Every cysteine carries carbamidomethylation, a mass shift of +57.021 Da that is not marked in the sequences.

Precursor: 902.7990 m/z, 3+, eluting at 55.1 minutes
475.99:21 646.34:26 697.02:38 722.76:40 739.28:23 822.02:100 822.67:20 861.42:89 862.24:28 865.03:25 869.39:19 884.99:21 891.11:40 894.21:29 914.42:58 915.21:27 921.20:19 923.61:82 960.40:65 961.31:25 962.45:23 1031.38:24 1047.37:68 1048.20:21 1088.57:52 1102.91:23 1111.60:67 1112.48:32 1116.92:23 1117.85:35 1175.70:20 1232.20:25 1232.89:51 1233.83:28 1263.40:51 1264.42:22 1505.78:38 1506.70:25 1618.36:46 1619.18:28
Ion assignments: 646.34 (y(6)) | 861.42 (y(8) +SQ) | 960.40 (y(9) +V) | 1088.57 (y(10) +K) | 722.76 (y(13)²⁺ +EIL) | 1047.37 (y(19)²⁺) | 1111.60 (y(20)²⁺ +E) | 1175.70 (y(21)²⁺ +Q) | 1232.89 (y(22)²⁺ +N) | 822.02 (y(22)³⁺) | 921.20 (b(8)) | 1263.40 (b(11) +NID) | 697.02 (b(12)²⁺ +E) | 1505.78 (b(13) +I) | 923.61 (b(16)²⁺ +LKV) | 1031.38 (b(18)²⁺ +SQ) | 914.42 (b(16)-H2O²⁺) | 475.99 (y(4) or y(13)-H2O³⁺) | 865.03 (b(15)-H2O²⁺ or y(23)³⁺) | 884.99 (y(16)-NH3²⁺ or y(16)-H2O²⁺) | 862.24 (y(8)+i) | 961.31 (y(9)+i) | 1264.42 (b(11)+i) | 1506.70 (b(13)+i)
Best match: IENQEGLDNIDEILKVSQGLMVAR with a sodium ion in place of a proton (+21.982 Da) (unlocalised) (90%)

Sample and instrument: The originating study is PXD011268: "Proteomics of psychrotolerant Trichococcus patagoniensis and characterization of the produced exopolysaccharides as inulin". The material is from Trichococcus patagoniensis. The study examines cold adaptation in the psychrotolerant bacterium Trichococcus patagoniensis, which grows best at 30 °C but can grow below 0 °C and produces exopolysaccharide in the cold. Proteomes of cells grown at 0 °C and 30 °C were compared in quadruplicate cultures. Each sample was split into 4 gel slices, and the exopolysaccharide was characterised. Conditions of this sample: strain: DSM 18806T; material: cells; treatment: growth at 30 °C; extract: French press lysate, in-gel tryptic digest; fraction: gel slice a. Protease for the digest: trypsin. Fragment spectra were generated by CID and measured on LTQ Orbitrap. Fragment m/z values are accurate only to about 0.5.